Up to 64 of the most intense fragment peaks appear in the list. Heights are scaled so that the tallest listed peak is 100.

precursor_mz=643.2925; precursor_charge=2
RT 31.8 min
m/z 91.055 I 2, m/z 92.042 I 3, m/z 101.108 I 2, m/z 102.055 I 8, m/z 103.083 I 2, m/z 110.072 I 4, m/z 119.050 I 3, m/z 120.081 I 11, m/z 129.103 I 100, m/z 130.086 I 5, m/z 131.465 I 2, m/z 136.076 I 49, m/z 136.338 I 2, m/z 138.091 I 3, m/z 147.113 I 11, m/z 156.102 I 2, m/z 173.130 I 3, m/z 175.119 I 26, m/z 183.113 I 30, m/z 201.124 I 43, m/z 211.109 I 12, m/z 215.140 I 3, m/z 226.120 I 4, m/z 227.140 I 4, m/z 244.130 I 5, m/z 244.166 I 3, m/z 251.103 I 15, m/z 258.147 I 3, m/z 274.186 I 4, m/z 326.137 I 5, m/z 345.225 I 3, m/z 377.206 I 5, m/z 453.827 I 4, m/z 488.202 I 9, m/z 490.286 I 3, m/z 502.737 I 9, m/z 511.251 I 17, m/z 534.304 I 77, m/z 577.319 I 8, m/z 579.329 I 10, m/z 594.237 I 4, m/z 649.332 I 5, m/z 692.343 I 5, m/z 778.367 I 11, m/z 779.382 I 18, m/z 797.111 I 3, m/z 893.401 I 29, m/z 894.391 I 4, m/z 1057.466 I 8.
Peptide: EVDYSDSLTEK
Reliability: very high, 99%
Could also be: n/a
Precursor error: -1.3 ppm | Share of listed intensity explained: 48% | Neutral mass: 1284.570 Da | Residues whose order the peaks leave open: E1-V2, D3-Y4, T9-E10
Marked peaks: 101.108 [Imm-K]; 102.055 [a1]; 129.103 [y1-H2O]; 130.086 [y1-NH3]; 136.076 [Imm-Y]; 147.113 [y1]; 201.124 [a2]; 211.109 [b2-H2O]; 258.147 [y2-H2O]; 326.137 [b3-H2O]; 377.206 [y3]; 490.286 [y4]; 577.319 [y5]; 594.237 [b5]; 692.343 [y6]; 779.382 [y7]; 1057.466 [y9]

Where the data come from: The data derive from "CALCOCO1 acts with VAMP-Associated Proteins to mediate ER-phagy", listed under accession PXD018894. The sample was taken from Homo sapiens. Proteolysis: trypsin. Measured on Q Exactive (HCD).